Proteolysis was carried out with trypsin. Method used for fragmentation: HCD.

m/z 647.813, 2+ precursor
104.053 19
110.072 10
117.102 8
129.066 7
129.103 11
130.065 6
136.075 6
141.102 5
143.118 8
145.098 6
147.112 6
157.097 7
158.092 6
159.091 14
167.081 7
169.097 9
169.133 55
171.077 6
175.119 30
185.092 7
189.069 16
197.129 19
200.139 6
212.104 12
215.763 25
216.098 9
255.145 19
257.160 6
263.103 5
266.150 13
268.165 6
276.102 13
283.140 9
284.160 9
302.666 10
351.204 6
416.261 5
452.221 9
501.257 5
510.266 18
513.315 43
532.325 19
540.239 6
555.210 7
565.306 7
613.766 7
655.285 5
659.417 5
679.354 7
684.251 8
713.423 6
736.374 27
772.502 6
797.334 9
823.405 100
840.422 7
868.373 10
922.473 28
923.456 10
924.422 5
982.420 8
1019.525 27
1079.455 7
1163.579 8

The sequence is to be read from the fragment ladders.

The 2+ precursor ion, m/z 647.813, has neutral mass 1293.611 Da.

Beginning at water plus a proton (19.018), read the y ions from the C-terminus:
y1 175.119: +156.101 = R
y3 452.221: +277.102 = a gap, perhaps N + Y
y4 565.306: +113.085 = L/I
y5 679.354: +114.048 = N
y6 736.374: +57.020 = G
y7 823.405: +87.031 = S
y8 922.473: +99.068 = V
y9 1019.525: +97.052 = P
y11 1163.579: +144.054 = a gap, perhaps G + S
Remaining mass between the last y ion and MH+: 131.04 = M

Take a proton (1.007) as the start and read the b series from the N-terminus:
b2 189.069: +188.062 = a gap, perhaps G + M, or S + T
b3 276.102: +87.033 = S

Given the precursor mass, the b ion at 189.069 and the y ion at 1163.579 break bonds that are 57.02 apart: G

Putting the steps together: MGSPVSGNL{277.102}R. This is not a full sequence. Any L could be I.

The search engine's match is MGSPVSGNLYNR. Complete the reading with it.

277.102 = YN (calculated 277.106)
Peptide mass: 1293.614 Da (calculated).

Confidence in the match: 99%
Annotated peaks: 823.405 -> y7+, 175.119 -> y1+, 922.473 -> y8+, 736.374 -> y6+, 1019.525 -> y9+, 104.053 -> Imm-M, 510.266 -> y9++, 189.069 -> b2+, 276.102 -> b3+, 266.150 -> int SPV-H2O, 284.160 -> int SPV, 452.221 -> y3+, 1163.579 -> y11+, 565.306 -> y4+, 679.354 -> y5+, 158.092 -> y1-NH3+, 136.075 -> Imm-Y, 501.257 -> y9-H2O++